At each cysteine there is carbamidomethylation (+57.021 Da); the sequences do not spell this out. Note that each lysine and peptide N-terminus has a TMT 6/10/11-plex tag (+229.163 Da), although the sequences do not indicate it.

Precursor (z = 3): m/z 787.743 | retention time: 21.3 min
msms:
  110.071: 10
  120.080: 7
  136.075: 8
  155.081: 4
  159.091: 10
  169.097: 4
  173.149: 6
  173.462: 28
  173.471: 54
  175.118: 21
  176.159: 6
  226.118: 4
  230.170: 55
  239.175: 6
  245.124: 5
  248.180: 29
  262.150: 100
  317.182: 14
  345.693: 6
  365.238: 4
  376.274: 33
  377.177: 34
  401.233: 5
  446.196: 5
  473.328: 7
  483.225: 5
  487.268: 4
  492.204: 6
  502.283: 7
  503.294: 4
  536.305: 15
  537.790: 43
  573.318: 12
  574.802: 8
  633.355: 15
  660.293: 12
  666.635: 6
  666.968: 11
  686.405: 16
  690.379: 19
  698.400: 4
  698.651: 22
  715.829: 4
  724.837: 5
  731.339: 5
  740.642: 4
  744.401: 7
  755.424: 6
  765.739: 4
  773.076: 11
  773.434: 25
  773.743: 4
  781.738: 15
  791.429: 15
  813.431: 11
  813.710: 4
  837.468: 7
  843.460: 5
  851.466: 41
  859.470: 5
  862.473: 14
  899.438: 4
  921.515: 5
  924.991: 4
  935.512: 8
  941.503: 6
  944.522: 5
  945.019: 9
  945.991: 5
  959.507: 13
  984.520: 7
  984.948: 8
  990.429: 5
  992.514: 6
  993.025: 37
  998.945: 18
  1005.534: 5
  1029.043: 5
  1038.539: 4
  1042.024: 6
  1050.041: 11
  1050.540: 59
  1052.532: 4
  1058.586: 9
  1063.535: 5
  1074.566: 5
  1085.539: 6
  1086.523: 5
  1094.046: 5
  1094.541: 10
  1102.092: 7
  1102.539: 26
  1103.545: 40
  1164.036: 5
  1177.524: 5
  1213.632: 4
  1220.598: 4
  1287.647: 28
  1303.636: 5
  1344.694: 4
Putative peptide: GNTALSWVNDGKPAN[Deamidated]DSR (confidence 99%)
Formula: C95[13C]8H163N27[15N]2O34
Calculated mass: 2360.2126 Da
Explained intensity: 49%
Cleavages seen: 13 of 17
Protein match: Nucleoporin NUP170 (NUP170, G0S7B6)
Protein positions: 928-945
Species: Chaetomium thermophilum
Ions assigned: 159.091 (imm. W), 169.097 (int PA), 175.118 (y_1), 230.170 (tag ion), 245.124 (y_2-NH3), 262.150 (y_2), 377.177 (y_3), 401.233 (b_2), 492.204 (y_4), 502.283 (b_3), 537.790 (y_8++), 573.318 (b_4), 660.293 (y_6), 686.405 (b_5), 755.424 (b_6-H2O), 773.434 (b_6), 781.738 (p-H2O+++), 851.466 (b_12++), 935.512 (b_14++), 941.503 (b_7-H2O), 959.507 (b_7), 984.520 (b_15-NH3++), 993.025 (b_15++), 1042.024 (b_16-NH3++), 1050.540 (b_16++), 1058.586 (b_8), 1074.566 (y_8), 1085.539 (b_17-NH3++), 1094.046 (b_17++), 1094.541 (b_17++ isotope), 1287.647 (b_10), 1303.636 (y_10)

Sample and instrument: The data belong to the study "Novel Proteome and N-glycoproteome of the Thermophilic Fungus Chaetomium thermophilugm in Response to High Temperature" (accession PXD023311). Derived from Thermochaetoides thermophila. Recorded for this sample: strain: CGMCC 3.17990; material: mycelium; medium: CCM medium; time: 3 days growth; temperature: 30, 50 and 55 °C mixed in one TMT set; fraction: 1. The enzyme used for digestion was trypsin. Fragmentation: HCD; instrument: Q Exactive Plus.